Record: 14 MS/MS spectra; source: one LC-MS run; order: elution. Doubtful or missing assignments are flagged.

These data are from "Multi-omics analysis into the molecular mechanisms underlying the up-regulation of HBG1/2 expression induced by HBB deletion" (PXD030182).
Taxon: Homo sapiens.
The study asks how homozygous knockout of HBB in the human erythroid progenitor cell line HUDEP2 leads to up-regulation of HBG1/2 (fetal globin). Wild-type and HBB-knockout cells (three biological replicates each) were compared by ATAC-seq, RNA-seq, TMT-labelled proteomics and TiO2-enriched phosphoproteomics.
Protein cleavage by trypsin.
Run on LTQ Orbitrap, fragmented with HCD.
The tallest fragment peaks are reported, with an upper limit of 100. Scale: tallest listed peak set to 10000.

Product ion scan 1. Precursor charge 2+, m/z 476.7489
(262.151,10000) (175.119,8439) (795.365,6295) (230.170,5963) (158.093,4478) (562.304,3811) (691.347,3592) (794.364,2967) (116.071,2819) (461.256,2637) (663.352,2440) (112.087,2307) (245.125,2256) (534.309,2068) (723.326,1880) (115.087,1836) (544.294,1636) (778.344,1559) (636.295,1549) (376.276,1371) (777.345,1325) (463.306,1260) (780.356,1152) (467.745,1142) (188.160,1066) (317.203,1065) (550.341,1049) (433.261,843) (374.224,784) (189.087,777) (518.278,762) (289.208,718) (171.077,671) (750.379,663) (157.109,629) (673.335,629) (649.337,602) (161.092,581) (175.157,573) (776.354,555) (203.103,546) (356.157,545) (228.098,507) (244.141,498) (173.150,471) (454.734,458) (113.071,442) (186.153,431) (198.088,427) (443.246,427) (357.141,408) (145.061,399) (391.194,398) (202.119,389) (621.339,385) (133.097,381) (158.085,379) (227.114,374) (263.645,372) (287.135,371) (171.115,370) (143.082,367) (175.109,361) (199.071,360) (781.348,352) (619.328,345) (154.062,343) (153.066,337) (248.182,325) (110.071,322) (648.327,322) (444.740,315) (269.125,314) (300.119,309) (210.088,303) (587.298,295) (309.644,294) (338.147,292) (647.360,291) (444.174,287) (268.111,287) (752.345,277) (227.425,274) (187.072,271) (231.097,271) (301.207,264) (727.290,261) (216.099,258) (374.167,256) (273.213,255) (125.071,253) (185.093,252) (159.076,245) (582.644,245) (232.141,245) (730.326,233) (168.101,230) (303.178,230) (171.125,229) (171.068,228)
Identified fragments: y1 at 175.119 | y2 at 262.151 | y3 at 391.194 | y6 at 636.295 | b1 at 317.203 | b2 at 374.224 | b3 at 461.256 | b4 at 562.304 | b5 at 691.347 | y1-H2O at 157.109 | y1-NH3 at 158.093 | y2-H2O at 244.141 | y2-NH3 at 245.125 | y3-NH3 at 374.167 | y6-H2O²⁺ at 309.644 | b3-H2O at 443.246 | b4-H2O at 544.294 | b5-H2O at 673.335 | a1 at 289.208 | a3 at 433.261 | a4 at 534.309 | a5 at 663.352 | precursor-H2O²⁺ at 467.745 | int GS at 145.061 | int ST-CO at 161.092 | int ST-H2O at 171.077 | int ST at 189.087 | int TE-CO at 203.103 | int TE at 231.097 | immonium R-NH3 at 112.087 | intact tag at 230.170
Rank 1: (tmt)-SGSTESR
Probability correct: 0.70

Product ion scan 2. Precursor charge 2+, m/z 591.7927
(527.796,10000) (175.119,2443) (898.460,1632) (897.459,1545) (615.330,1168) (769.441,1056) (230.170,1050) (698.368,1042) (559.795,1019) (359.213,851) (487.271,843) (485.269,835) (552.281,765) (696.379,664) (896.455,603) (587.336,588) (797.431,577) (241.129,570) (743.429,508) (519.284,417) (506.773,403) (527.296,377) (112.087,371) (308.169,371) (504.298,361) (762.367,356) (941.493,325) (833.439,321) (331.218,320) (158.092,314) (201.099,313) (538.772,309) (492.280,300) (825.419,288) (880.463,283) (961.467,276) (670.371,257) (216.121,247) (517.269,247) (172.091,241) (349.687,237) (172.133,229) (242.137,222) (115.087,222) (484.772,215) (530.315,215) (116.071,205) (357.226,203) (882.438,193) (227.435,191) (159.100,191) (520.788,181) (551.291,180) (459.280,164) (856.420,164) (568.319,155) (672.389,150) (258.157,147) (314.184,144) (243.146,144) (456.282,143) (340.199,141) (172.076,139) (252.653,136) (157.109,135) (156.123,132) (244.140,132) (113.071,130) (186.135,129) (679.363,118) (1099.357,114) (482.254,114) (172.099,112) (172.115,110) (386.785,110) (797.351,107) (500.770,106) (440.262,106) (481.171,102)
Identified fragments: y1 at 175.119 | b1 at 359.213 | b2 at 487.271 | b3 at 615.330 | b4 at 762.367 | y1-H2O at 157.109 | y1-NH3 at 158.092 | y2-CH4SO at 258.157 | y3-CH4SO at 357.226 | b4-CH4SO at 698.368 | b5-CH4SO at 797.431 | a1 at 331.218 | a2 at 459.280 | a3 at 587.336 | precursor-CH4SO²⁺ at 559.795 | immonium R-NH3 at 112.087 | intact tag at 230.170
Rank 1: (tmt)-EQQM(ox)VM(ox)R
Probability correct: 0.55

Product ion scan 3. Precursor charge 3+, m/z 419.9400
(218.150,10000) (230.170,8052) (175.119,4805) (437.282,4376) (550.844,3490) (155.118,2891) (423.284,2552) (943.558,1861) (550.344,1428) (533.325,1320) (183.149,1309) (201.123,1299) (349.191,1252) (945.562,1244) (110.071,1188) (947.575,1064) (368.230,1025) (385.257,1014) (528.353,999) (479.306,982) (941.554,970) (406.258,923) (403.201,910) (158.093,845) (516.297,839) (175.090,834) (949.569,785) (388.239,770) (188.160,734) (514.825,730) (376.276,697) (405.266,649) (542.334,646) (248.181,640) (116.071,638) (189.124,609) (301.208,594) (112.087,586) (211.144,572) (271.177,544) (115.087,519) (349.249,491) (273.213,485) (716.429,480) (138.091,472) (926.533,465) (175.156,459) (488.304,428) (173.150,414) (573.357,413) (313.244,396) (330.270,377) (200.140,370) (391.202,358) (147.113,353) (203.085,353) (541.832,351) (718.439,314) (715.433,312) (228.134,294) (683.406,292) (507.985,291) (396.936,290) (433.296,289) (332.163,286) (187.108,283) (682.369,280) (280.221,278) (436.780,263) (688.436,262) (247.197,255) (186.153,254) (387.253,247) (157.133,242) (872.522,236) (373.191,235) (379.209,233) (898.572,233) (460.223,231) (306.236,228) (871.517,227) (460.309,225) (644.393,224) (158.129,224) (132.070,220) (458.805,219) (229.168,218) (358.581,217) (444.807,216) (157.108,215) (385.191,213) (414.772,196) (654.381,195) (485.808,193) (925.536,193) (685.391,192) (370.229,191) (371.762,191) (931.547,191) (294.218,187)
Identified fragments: y1 at 175.119 | y3 at 385.257 | y4²⁺ at 371.762 | y6²⁺ at 479.306 | b1 at 301.208 | b2 at 388.239 | b3 at 516.297 | b4²⁺ at 437.282 | b5²⁺ at 485.808 | y1-H2O at 157.108 | y1-NH3 at 158.093 | y2-NH3 at 271.177 | y3-NH3 at 368.230 | b2-H2O at 370.229 | a1 at 273.213 | a3 at 488.304 | int SQK(tmt) at 573.357 | immonium R-NH3 at 112.087 | intact tag at 230.170
Rank 1: (tmt)-ASQK(tmt)PIR
Probability correct: 0.85

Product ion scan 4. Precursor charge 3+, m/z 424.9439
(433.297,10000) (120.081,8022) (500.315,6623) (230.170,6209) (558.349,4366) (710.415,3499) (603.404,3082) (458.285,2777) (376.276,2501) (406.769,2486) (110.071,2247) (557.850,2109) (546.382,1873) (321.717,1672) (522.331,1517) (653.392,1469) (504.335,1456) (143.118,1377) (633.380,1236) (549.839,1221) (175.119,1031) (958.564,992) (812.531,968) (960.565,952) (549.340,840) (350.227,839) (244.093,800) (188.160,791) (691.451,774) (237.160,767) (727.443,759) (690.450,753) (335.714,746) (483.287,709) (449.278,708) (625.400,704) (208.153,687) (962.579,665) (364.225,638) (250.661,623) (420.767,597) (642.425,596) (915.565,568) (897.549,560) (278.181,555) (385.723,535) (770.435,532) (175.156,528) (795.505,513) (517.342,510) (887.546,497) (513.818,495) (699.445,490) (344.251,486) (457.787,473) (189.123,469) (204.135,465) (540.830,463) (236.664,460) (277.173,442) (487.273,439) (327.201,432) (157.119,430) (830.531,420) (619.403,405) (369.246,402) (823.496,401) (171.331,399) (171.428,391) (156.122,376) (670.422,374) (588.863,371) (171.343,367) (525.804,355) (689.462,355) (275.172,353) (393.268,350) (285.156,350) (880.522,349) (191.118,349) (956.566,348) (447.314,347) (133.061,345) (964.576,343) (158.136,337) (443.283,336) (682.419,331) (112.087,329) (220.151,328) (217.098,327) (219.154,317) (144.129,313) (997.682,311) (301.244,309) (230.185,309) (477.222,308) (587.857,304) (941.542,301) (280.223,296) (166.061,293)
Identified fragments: no assignments
Rank 1: not identified

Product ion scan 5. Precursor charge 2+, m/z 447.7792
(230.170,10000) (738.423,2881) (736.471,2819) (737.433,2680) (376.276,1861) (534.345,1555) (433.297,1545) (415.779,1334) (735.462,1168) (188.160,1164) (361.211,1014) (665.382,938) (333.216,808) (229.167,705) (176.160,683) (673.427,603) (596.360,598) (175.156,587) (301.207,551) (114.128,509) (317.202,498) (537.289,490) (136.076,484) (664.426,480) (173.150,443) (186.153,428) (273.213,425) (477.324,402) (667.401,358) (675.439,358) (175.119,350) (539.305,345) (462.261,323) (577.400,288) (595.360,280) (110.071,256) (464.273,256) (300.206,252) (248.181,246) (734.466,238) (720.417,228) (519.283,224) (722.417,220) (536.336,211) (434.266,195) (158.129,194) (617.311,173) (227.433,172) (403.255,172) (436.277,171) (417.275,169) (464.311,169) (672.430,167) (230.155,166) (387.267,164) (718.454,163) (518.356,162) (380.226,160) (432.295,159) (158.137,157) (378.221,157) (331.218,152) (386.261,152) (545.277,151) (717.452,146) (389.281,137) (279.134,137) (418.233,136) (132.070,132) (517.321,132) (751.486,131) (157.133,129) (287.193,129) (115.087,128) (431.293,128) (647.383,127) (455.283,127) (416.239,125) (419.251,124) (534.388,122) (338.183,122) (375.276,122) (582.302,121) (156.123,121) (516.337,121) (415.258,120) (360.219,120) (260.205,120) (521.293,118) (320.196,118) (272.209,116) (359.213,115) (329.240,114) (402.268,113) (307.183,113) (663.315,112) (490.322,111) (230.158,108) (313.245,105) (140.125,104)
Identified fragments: no assignments
Rank 1: not identified

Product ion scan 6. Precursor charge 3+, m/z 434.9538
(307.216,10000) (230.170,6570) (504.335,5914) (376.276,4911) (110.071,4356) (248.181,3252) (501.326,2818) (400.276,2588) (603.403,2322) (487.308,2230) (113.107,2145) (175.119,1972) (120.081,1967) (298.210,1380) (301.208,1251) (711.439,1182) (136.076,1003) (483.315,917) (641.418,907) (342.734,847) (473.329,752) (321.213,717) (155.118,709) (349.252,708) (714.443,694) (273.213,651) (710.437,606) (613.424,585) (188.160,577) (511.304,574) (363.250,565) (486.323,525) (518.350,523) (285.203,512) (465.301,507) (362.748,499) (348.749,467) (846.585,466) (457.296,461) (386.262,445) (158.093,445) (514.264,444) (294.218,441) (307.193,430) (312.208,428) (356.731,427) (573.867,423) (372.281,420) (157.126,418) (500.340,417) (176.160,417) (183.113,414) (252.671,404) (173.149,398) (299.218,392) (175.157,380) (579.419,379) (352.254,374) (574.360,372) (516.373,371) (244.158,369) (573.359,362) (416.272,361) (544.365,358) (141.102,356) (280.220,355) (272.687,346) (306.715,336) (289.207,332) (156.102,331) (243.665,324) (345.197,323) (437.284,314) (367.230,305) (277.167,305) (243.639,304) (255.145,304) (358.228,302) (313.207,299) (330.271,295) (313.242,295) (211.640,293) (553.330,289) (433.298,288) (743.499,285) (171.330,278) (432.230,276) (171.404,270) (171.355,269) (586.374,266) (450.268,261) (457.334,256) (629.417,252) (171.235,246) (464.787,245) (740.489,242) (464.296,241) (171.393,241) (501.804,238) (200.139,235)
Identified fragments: no assignments
Rank 1: not identified

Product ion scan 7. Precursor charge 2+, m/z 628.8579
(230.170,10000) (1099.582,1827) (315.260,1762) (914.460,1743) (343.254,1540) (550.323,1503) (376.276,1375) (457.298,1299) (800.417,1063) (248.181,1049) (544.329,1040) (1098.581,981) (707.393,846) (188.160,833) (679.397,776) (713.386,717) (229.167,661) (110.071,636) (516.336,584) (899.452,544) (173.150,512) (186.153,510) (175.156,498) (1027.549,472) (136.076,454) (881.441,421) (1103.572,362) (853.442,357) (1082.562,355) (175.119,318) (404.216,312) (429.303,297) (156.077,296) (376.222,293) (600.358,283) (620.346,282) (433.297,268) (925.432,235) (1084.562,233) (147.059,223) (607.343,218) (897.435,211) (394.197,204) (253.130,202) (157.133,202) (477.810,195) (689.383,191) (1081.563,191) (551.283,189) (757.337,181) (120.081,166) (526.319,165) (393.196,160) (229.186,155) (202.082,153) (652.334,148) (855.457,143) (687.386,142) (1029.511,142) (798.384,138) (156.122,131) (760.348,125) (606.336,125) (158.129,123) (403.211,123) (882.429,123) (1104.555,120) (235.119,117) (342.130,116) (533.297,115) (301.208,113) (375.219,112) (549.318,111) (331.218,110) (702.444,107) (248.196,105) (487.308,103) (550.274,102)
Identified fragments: y1 at 376.276 | y2 at 550.323 | y3 at 713.386 | y4 at 800.417 | b1 at 301.208 | b3 at 457.298 | b4 at 544.329 | b5 at 707.393 | b6 at 881.441 | y2-NH3 at 533.297 | b4-H2O at 526.319 | b5-H2O at 689.383 | a3 at 429.303 | a4 at 516.336 | a5 at 679.397 | a6 at 853.442 | precursor-NH3²⁺ at 620.346 | immonium Y at 136.076 | intact tag at 230.170
Rank 1: [+229.1629]-AGVSYC[+71.0371]K[+229.1629]
Probability correct: 0.35
Other possibilities: [+229.1629]-AGSVYC[+71.0371]K[+229.1629] [0.10]
Two adjacent residues could be the other way round.

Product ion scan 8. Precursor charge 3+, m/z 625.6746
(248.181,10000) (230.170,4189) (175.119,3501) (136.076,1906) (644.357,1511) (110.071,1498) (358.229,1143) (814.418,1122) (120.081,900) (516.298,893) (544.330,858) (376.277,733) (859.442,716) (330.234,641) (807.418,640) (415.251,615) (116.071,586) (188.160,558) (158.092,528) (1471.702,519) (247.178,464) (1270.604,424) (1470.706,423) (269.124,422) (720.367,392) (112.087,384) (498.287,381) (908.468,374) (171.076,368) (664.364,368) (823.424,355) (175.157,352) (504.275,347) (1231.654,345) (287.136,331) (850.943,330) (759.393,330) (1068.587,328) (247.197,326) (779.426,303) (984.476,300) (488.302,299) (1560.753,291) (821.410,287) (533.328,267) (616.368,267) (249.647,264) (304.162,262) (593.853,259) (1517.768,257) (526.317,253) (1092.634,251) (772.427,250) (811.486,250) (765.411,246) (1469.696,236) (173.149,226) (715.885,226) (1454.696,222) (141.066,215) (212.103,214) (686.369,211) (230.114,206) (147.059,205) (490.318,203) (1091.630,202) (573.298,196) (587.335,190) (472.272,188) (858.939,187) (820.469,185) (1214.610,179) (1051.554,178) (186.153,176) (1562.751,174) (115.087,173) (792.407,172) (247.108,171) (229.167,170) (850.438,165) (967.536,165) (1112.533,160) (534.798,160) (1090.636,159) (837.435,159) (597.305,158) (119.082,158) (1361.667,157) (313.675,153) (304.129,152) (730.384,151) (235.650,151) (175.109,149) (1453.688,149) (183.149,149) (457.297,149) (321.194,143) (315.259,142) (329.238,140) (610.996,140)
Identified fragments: no assignments
Rank 1: no peptide assigned

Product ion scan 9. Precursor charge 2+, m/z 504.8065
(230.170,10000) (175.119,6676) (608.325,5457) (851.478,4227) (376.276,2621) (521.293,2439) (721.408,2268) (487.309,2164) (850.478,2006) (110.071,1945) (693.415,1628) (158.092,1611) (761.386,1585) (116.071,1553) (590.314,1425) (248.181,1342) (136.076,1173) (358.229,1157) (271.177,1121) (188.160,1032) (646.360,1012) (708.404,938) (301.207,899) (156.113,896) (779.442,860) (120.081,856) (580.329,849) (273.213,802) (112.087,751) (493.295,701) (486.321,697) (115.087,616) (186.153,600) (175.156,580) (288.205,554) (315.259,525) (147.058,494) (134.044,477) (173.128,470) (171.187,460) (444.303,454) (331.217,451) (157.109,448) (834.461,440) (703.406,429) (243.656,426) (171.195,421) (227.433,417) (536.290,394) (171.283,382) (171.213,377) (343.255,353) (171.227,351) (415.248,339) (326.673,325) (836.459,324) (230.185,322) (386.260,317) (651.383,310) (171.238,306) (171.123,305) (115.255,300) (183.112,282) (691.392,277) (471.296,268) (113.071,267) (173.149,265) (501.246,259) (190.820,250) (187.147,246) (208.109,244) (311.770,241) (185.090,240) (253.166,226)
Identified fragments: y1 at 175.119 | y2 at 288.205 | y5 at 651.383 | y6 at 708.404 | b1 at 301.207 | b2 at 358.229 | b3 at 521.293 | b4 at 608.325 | b5 at 721.408 | y1-H2O at 157.109 | y1-NH3 at 158.092 | y2-NH3 at 271.177 | y4-NH3 at 471.296 | b4-H2O at 590.314 | a1 at 273.213 | a3 at 493.295 | a4 at 580.329 | a5 at 693.415 | immonium R-NH3 at 112.087 | immonium Y at 136.076 | intact tag at 230.170
Rank 1: (tmt)-AGYSLLR
Probability correct: 0.85

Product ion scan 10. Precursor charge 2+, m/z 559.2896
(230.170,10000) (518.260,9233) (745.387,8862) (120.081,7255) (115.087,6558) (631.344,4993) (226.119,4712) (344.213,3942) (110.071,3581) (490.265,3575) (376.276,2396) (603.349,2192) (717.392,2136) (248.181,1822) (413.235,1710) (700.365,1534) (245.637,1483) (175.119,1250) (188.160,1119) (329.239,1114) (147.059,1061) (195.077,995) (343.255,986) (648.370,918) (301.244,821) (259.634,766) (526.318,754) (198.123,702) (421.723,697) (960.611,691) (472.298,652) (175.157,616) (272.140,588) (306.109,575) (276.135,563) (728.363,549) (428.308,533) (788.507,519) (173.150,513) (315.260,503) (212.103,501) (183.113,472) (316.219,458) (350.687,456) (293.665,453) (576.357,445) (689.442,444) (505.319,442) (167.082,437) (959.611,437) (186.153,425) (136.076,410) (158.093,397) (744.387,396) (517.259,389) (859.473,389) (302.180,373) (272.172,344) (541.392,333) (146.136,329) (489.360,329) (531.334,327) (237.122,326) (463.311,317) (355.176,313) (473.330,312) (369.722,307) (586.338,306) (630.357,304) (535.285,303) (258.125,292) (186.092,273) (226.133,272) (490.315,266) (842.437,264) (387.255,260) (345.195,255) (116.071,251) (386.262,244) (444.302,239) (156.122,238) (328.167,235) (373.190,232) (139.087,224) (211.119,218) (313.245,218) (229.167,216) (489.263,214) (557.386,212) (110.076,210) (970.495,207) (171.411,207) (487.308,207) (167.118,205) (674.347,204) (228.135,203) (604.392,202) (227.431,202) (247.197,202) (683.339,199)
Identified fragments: no assignments
Rank 1: no confident match

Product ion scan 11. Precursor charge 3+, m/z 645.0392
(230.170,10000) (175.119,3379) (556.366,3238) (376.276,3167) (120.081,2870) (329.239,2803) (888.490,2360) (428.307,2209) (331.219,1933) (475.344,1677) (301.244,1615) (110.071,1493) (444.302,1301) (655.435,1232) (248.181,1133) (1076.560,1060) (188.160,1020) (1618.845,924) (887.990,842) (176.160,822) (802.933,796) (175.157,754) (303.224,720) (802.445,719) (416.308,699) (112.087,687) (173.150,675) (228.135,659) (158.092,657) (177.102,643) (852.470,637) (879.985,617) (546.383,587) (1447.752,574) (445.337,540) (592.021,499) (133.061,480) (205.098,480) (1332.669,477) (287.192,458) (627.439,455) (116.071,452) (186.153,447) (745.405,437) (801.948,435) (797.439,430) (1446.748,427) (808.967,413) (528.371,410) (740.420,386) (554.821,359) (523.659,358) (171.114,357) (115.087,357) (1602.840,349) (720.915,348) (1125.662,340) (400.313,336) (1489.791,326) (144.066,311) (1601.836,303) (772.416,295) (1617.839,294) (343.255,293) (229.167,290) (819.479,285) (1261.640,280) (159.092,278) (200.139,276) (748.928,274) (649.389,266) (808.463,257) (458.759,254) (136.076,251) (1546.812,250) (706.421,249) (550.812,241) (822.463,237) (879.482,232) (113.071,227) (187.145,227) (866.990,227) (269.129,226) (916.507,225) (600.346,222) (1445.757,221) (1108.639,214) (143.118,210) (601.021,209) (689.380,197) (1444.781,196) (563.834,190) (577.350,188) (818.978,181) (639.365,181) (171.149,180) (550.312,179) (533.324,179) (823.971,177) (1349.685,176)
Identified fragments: no assignments
Rank 1: no peptide assigned

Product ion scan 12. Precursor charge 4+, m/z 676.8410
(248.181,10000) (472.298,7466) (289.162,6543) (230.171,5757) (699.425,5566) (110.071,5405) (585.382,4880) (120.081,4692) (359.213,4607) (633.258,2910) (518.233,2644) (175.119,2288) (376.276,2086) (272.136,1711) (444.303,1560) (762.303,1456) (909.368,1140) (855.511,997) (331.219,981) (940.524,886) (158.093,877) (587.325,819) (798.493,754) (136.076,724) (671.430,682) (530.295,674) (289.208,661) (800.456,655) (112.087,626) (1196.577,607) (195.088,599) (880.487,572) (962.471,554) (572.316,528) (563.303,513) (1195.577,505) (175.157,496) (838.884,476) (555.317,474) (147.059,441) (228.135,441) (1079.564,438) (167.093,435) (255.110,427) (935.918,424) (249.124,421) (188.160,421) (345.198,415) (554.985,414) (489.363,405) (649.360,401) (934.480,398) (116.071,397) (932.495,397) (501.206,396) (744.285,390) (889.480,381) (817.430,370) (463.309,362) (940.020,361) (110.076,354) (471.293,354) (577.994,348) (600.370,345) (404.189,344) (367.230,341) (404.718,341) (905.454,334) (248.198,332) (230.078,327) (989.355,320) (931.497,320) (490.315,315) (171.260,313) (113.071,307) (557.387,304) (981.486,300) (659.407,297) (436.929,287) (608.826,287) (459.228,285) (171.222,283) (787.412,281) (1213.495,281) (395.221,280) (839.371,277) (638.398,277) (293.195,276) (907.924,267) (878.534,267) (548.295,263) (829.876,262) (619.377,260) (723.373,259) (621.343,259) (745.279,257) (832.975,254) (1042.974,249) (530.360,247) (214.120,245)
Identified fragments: no assignments
Rank 1: no confident match

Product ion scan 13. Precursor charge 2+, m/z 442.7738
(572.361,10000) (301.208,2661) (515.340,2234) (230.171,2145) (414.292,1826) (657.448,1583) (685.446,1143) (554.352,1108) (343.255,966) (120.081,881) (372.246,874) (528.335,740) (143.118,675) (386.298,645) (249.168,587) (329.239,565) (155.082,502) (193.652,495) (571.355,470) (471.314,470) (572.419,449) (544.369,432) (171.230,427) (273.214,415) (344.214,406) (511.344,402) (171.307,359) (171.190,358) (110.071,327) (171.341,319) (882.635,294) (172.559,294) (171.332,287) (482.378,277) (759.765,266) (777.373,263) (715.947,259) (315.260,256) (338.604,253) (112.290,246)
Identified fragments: no assignments
Rank 1: no confident match

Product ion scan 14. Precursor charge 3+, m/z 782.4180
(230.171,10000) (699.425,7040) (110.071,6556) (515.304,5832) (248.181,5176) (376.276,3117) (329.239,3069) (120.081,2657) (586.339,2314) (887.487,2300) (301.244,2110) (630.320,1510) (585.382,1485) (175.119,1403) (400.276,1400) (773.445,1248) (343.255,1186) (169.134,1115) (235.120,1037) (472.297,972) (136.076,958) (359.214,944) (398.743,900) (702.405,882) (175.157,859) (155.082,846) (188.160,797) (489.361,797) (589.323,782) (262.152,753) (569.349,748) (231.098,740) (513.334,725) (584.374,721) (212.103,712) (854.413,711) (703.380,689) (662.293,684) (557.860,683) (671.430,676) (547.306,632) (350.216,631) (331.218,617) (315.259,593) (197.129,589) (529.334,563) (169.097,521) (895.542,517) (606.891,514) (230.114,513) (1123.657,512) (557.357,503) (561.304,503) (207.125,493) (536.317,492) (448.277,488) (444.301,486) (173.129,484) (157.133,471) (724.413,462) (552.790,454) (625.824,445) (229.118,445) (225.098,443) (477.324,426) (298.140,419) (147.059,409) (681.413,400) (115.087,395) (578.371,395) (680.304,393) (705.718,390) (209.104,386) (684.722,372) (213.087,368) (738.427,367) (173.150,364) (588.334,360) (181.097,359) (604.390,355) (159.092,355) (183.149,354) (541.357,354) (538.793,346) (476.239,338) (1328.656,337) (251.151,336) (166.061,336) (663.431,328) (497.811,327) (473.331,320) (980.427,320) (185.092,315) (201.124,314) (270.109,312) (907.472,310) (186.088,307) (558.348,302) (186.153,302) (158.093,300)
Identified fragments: no assignments
Rank 1: unidentified